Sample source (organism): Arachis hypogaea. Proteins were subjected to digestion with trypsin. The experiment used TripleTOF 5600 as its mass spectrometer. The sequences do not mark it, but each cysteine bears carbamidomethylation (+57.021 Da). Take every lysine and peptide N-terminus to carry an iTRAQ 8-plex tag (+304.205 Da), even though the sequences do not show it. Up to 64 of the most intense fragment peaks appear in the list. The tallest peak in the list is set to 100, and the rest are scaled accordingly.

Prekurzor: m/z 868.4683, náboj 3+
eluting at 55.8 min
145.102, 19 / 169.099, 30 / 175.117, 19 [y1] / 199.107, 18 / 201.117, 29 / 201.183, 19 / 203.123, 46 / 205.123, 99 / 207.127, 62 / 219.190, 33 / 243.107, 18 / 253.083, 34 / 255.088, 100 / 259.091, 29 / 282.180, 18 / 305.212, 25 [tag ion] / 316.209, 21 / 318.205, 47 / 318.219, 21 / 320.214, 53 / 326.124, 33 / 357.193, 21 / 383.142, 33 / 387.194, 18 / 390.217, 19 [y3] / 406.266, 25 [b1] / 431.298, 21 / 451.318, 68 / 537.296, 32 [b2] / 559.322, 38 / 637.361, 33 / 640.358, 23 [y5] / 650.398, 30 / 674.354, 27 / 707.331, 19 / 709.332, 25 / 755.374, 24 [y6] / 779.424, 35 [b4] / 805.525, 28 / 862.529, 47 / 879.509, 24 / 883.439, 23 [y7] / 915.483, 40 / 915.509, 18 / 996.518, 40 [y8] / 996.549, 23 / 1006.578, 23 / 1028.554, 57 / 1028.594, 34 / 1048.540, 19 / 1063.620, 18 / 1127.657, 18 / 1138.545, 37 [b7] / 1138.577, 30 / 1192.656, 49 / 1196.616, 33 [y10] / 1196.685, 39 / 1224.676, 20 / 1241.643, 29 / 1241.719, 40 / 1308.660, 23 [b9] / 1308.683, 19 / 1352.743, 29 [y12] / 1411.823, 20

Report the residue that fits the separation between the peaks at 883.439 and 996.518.
gap=113.079; residue=leucine or isoleucine (L/I); residue mass=113.084

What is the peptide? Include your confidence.
TMLETEELGVSILQDLHSQR
P(correct): 99%
Not ruled out: none close

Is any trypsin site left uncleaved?
No.

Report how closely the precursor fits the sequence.
Theoretical m/z = 868.4599, thus error = +9.7 ppm.